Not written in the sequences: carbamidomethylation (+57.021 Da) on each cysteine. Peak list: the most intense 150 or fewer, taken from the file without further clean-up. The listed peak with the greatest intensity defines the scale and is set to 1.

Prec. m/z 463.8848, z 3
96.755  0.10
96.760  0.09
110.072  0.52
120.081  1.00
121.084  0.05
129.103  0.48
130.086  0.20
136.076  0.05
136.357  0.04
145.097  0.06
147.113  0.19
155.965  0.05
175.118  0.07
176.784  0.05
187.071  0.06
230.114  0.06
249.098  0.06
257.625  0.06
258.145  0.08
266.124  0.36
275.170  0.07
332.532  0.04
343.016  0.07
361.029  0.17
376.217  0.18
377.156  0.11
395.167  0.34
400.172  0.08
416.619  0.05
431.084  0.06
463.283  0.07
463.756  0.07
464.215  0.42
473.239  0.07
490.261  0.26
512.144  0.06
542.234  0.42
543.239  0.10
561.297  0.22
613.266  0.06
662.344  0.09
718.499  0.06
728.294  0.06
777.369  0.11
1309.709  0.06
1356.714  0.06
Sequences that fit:
1. HQEFADTANTQK, 99%
Modified residues: none | Theoretical neutral mass: 1388.6321 Da | Error: +0.4 ppm | Intensity explained: 74% | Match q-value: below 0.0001 | Protein: Structural maintenance of chromosomes protein 3 (TRIADDRAFT_64300, B3S903) | Position in protein: 233-244 | Precursor neutral mass: 1388.633 Da
Assignments: [(110.072, "Imm-H"), (120.081, "Imm-F"), (121.084, "Imm-F isotope"), (129.103, "y1-H2O"), (130.086, "y1-NH3"), (147.113, "y1"), (187.071, "int(AD)"), (230.114, "int(TQ)"), (249.098, "b2-NH3"), (258.145, "y2-NH3"), (266.124, "b2"), (275.170, "y2"), (376.217, "y3"), (377.156, "b3-H2O"), (395.167, "b3"), (473.239, "y4-NH3"), (490.261, "y4"), (542.234, "b4"), (543.239, "b4 isotope"), (561.297, "y5"), (613.266, "b5"), (662.344, "y6"), (728.294, "b6"), (777.369, "y7")]

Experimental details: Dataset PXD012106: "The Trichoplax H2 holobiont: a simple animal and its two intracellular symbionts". The analysed material came from Trichoplax sp. H2. Sample details: material: whole animals. The peptides come from proteins digested with trypsin. Recorded with HCD fragmentation (instrument: Q Exactive).